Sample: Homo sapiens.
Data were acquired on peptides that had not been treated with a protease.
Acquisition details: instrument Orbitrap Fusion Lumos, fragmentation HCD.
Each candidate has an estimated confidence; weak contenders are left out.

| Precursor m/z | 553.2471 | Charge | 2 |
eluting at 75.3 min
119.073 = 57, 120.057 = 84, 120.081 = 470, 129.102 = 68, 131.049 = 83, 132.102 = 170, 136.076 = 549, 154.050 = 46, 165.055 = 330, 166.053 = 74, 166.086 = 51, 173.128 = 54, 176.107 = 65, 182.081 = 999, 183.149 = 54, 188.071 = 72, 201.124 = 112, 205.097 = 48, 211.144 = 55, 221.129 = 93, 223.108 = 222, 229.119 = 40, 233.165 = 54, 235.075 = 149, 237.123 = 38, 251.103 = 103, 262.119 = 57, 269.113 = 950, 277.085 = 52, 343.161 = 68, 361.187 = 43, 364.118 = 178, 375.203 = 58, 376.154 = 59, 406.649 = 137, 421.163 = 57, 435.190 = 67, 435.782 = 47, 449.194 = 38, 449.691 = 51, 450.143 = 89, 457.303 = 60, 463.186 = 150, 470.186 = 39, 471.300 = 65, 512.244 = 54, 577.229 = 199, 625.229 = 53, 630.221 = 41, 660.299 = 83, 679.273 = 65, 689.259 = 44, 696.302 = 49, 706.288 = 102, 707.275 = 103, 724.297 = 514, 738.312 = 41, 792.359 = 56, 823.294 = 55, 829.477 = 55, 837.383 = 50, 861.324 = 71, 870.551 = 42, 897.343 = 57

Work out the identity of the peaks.
182.081,y1
269.113,y2
136.076,imm. Y
724.297,b6
120.081,imm. F
577.229,b5
364.118,b3
463.186,b4
235.075,b2
201.124,int(LS)
707.275,b6-NH3
251.103,y2-H2O
706.288,b6-H2O
660.299,b6-CH4SO
343.161,int(EVN)
435.190,a4
376.154,int(M[Oxidation]EV)
375.203,int(NFL)
262.119,int(NF)
173.128,int(LS-CO)
277.085,int(M[Oxidation]E)
837.383,b7
696.302,a6
361.187,int(VNF)
229.119,int(EV)

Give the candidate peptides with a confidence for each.
SM[Oxidation]EVNFLSY
Assignment confidence: very strong, 99%
Not ruled out: none

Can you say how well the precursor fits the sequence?
Theoretical m/z 553.2472; mass error -0.1 ppm.

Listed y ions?
y1 and y2.